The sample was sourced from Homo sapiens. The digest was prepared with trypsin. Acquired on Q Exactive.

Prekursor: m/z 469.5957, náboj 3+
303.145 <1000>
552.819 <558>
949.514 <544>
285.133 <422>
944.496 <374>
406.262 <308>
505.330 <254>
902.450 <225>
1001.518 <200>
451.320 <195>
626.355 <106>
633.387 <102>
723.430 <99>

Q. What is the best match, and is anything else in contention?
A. (tmtpro)-TVQSRLDFH
Conf.: secure, 99%

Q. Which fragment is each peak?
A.
303.145  y2 +FH
902.450  y7
1001.518  y8 +V
406.262  b1 +(tmtpro)-T
505.330  b2 +V
633.387  b3 +Q
552.819  b7++
626.355  b8++ +F
285.133  y2-H2O

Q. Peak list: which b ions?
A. b1, b2, b3, b7 and b8.